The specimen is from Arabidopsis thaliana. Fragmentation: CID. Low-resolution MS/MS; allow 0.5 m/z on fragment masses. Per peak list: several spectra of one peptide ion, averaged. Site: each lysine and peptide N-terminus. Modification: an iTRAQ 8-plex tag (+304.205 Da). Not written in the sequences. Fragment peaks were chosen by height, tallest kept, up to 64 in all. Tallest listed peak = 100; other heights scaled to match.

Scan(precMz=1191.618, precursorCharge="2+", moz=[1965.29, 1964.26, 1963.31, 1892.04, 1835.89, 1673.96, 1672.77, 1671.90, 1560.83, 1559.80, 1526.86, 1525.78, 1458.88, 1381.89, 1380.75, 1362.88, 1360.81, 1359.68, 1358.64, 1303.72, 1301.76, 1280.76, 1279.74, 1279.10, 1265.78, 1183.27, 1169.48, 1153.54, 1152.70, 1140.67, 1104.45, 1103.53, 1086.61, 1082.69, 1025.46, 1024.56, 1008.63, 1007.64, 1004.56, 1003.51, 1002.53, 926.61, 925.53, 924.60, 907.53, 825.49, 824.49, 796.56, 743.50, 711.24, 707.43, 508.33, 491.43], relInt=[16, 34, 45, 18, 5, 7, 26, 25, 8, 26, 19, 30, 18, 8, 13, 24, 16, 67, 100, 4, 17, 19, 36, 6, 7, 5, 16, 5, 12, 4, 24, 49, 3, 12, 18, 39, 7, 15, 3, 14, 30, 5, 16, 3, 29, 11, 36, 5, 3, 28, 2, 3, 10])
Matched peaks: 508.33 [y4] | 1002.53 [y8] | 1103.53 [y9] | 1301.76 [y11] | 1358.64 [y12] | 1671.90 [y15] | 1892.04 [y17] | 491.43 [b2] | 711.24 [b4] | 824.49 [b5] | 925.53 [b6] | 1024.56 [b7] | 1279.74 [b10] | 1380.75 [b11] | 1086.61 [y9-NH3] | 907.53 [b6-H2O] | 1362.88 [b11-H2O] | 1525.78 [b12-H2O] | 796.56 [a5] | 1152.70 [a9] | 825.49 [b5 isotope] | 926.61 [b6 isotope] | 1003.51 [y8 isotope] | 1025.46 [b7 isotope] | 1104.45 [y9 isotope] | 1280.76 [b10 isotope] | 1359.68 [y12 isotope] | 1381.89 [b11 isotope] | 1526.86 [b12-H2O isotope] | 1672.77 [y15 isotope]
Best hit: DAGYLTVGVVTYPFSFEGR
Estimated confidence: 99%
Alternative assignments: none
Modified residues: only the fixed ones; Explained intensity: 74%; From protein: Cell division protein FtsZ homolog 1, chloroplastic (FTSZ1, Q42545); Position in protein: 185-203; Organism: Arabidopsis thaliana; Residues the ladder does not order: D1-A2, G3-Y4, Y12-S15, F16-R19